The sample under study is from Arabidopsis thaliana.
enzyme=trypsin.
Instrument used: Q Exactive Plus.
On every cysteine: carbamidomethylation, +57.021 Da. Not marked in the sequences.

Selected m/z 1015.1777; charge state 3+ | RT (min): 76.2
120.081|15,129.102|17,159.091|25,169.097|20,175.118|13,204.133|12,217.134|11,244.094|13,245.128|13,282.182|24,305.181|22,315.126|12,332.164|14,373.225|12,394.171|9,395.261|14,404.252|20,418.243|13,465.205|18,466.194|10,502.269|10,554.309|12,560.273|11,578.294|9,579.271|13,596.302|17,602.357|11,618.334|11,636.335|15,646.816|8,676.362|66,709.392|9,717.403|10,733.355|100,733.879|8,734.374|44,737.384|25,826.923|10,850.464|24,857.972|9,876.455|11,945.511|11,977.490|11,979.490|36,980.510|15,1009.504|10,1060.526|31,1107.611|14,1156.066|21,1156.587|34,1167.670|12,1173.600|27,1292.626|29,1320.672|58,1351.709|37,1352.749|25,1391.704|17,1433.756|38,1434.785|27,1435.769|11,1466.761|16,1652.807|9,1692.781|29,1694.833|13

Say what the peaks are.
y_1 +R	175.12
y_6	636.34
y_7 +T	737.38
y_8 +L	850.46
y_9 +E	979.49
y_10 +K	1107.61
y_10^2+	554.31
y_12 +PF	1351.71
y_12^2+	676.36
y_13 +D	1466.76
y_13^2+	733.88
y_14 +W	1652.81
y_14^2+	826.92
y_15^2+ +V	876.46
y_20^2+	1156.07
b_5	618.33
b_6 +D	733.36
b_8 +PF	977.49
b_11 +SLD	1292.63
b_11^2+	646.82
b_12 +V	1391.70
b_14 +WD	1692.78
y_2-NH3	245.13
precursor-NH3^3+	1009.50
internal-PFK	373.23
internal-PFKE	502.27
internal-PFSLD	560.27
F immonium	120.08
W immonium	159.09

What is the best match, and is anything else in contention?
RSNIFDPFSLDVWDPFKELTSSSLSR
ID confidence: very strong

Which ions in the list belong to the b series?
b5, b6, b8, b11, b12 and b14.

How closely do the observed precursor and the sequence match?
theoretical_mz=1015.1768; error=+0.8 ppm.

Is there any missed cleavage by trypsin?
The chain stayed uncut after R1 and K17, which makes 2.

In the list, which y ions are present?
y1, y6, y7, y8, y9, y10, y12, y13, y14, y15 and y20.